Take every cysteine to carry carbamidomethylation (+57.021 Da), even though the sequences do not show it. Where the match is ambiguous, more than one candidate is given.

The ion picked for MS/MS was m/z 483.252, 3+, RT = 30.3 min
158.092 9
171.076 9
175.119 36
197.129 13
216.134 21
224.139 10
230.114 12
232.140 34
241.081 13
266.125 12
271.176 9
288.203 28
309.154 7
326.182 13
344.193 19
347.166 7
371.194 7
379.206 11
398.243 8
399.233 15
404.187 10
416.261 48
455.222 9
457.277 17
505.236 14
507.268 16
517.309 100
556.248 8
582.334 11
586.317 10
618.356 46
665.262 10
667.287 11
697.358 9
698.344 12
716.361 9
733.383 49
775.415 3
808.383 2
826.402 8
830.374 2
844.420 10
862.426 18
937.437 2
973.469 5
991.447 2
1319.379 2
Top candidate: SKQLEEN(+0.98)TTQLR [near certain]
PTMs: deamidation on N7 | Molecular formula: C59H102N18O24 | Monoisotopic mass: 1446.7314 Da | Bond coverage: 10 of 11 | Source protein: Leucine-rich repeat-containing protein DDB_G0290503 isoform X1 (LOC106569441, A0ABM3CUI0) | Organism: Salmo salar | Precursor neutral mass: 1446.734 Da | Stretches of unproven order: S1-K2
Annotation:
158.09	y1-NH3
175.12	y1
216.13	b2
230.11	int. TQ
271.18	y2-NH3
288.20	y2
326.18	b3-H2O
344.19	b3
371.19	int. QLE
399.23	y3-NH3
416.26	y3
457.28	b4
517.31	y4
586.32	b5
618.36	y5
697.36	b6-H2O
716.36	y6-NH3
733.38	y6
844.42	y7-H2O
862.43	y7

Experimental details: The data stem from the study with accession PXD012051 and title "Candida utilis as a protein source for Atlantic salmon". Sample from Salmo salar. Sample conditions: material: blood plasma. The protease used was trypsin. Recorded on Q Exactive.